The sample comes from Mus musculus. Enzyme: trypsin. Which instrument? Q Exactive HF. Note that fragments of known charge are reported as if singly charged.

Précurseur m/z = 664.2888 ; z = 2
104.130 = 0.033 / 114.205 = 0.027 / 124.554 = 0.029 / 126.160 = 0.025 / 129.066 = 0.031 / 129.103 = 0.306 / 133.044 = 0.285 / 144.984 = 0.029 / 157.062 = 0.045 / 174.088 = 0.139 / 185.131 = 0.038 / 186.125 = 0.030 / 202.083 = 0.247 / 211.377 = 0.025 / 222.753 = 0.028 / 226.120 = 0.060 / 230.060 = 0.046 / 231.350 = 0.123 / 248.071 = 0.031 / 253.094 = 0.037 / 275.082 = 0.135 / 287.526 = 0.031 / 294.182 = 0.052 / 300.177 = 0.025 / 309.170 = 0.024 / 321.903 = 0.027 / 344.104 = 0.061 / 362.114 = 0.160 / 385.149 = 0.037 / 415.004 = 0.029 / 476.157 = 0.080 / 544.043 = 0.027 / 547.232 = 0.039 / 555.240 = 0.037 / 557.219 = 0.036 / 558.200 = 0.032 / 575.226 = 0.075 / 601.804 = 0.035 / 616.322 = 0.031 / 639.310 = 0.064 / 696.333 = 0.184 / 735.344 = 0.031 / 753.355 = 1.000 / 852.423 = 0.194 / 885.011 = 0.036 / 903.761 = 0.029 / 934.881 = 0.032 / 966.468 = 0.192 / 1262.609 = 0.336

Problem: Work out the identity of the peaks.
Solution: 294.182 y2; 639.310 y7; 696.333 y8; 753.355 y9; 852.423 y10; 966.468 y11; 202.083 b2; 362.114 b3; 476.157 b4; 575.226 b5; 129.103 y1-H2O; 735.344 y9-H2O; 555.240 y12-NH3^2+; 344.104 b3-H2O; 557.219 b5-H2O; 558.200 b5-NH3; 174.088 a2; 547.232 a5; 230.060 SC(+57.02)-H2O internal; 248.071 SC(+57.02) internal; 275.082 C(+57.02)N internal; 133.044 imm C(cam)

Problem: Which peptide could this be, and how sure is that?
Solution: NSC(+57.02)NVGGGSGGSFK
Confidence: confident
Other possibilities: none found